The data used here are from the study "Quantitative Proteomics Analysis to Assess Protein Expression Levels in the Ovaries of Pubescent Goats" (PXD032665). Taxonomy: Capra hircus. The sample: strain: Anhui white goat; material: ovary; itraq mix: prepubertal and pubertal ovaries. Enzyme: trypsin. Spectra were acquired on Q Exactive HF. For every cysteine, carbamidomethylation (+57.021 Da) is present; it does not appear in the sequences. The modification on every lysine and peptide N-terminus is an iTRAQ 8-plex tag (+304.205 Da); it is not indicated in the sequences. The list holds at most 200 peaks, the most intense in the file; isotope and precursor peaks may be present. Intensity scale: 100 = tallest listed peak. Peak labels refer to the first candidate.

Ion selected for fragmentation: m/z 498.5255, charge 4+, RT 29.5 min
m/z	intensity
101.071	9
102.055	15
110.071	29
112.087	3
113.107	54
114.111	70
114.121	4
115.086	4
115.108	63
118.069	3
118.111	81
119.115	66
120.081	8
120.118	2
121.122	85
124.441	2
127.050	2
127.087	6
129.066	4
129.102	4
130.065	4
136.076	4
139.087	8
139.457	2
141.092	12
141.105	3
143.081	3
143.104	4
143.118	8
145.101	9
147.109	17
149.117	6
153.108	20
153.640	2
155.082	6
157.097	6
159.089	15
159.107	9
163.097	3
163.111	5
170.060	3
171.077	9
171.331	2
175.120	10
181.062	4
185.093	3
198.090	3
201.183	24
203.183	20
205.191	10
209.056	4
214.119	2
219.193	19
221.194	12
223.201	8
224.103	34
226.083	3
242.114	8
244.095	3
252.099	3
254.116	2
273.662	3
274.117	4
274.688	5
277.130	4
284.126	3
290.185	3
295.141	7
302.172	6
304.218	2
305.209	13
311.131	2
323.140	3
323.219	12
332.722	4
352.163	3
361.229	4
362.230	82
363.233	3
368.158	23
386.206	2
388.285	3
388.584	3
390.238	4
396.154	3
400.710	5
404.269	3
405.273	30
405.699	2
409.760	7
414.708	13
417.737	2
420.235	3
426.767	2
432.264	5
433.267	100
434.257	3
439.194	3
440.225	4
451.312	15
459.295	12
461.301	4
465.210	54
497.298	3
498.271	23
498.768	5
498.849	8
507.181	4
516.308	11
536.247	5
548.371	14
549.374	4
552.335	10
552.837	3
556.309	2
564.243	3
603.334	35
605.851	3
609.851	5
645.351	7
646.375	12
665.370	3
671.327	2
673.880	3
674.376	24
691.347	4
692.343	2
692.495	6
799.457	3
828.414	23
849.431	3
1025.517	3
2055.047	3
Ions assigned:
451.312: y1+
548.371: y2+
274.688: y2++
409.760: y4++
552.335: y6++
609.851: y7++
673.880: y8++
362.230: b1+
459.295: b2+
516.308: b3+
645.351: b4+
665.370: y8-NH3++
101.071: Q immonium
102.055: E immonium
112.087: R-NH3 immonium
159.089: W immonium
113.107: reporter
114.111: reporter
114.121: reporter
115.108: reporter
118.111: reporter
119.115: reporter
120.118: reporter
121.122: reporter
363.233: b1+ 13C
549.374: y2+ 13C
552.837: y6++ 13C
Candidate: GPGEQDWVNRPK (confidence 0.99)
Modified residues: only the fixed ones; Formula: C74[13C]14H139N25[15N]2O25; Cleavages seen: 9 of 11; Source protein: Interferon regulatory factor 2 binding protein 2 (IRF2BP2, A0A452E944)